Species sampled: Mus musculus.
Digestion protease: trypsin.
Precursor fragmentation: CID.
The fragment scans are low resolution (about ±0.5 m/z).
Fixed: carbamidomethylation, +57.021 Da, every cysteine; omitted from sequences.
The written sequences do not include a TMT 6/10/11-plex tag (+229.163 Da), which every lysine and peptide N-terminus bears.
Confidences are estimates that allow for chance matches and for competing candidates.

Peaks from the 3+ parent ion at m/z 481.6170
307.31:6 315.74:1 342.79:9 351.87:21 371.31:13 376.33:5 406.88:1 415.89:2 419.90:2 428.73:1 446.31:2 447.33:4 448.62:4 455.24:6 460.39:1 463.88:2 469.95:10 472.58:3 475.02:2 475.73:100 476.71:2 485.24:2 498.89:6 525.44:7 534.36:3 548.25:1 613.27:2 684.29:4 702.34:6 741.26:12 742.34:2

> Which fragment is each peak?
y1 +K (376.33); y2 +A (447.33); y5 +PGT (702.34); y5++ (351.87); b4 (613.27); b5 +Q (741.26); b5++ (371.31); b8++ +PGT (498.89); b9++ +A (534.36); y5-H2O++ (342.79); p-H2O+++ (475.73); b5 iso1 (742.34)

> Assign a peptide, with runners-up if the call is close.
1. SPAQQPGTAK [firm]